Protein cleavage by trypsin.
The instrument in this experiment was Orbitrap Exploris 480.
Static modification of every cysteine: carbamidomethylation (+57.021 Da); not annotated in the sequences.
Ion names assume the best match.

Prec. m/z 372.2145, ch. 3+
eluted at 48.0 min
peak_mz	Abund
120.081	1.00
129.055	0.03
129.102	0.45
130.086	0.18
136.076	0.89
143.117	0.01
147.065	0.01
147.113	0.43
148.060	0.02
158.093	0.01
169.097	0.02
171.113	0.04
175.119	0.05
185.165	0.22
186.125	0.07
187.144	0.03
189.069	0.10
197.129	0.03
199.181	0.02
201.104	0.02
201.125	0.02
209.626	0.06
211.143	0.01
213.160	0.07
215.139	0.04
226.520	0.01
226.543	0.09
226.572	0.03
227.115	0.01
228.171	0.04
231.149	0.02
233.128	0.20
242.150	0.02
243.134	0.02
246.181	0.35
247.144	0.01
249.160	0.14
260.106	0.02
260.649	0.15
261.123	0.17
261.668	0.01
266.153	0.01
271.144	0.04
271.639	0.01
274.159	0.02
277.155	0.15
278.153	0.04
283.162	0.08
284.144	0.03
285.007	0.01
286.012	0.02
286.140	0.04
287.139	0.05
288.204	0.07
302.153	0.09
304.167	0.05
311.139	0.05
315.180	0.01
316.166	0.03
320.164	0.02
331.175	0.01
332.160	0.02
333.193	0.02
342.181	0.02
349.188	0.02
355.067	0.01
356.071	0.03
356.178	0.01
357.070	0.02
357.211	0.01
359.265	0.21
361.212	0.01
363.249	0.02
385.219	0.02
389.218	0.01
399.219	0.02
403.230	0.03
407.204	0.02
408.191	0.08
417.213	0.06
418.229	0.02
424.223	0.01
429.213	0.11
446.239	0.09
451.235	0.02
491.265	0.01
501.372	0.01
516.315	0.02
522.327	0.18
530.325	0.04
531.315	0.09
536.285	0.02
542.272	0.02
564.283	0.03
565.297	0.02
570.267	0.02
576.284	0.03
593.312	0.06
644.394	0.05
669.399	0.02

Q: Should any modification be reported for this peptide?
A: No, none.

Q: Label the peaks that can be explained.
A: {"immonium F": 120.081, "immonium Y": 136.076, "y1-H2O": 129.102, "y1": 147.113, "y2": 246.181, "internal-LV-CO": 185.165, "y3": 359.265, "internal-PY-CO": 233.128, "y1-NH3": 130.086, "y4": 522.327, "internal-PY": 261.123, "internal-YL": 277.155, "internal-YL-CO": 249.160, "b4-NH3": 429.213, "b4": 446.239, "internal-PYF": 408.191, "b2": 186.125, "internal-LV": 213.160, "b5": 593.312, "internal-YF": 311.139, "y2-H2O": 228.171, "b5-NH3": 576.284, "y5": 669.399, "b2-NH3": 169.097, "internal-KPYF": 536.285, "internal-KPY": 389.218, "b3-NH3": 266.153, "internal-FYL": 424.223, "y4++": 261.668}

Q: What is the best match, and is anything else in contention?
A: GKPYFYLVK, very high, 98%

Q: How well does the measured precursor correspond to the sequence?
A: Error in ppm: -0.5 (calculated m/z 372.2147).

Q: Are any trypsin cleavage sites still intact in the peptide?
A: Zero missed sites.

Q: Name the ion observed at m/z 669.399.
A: m/z 669.399 is labelled y5, which refers to the last 5 residues (FYLVK), charge 1+.

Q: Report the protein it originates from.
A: Orotate phosphoribosyltransferase (pyrE, H9UBR5), residues 166 to 174.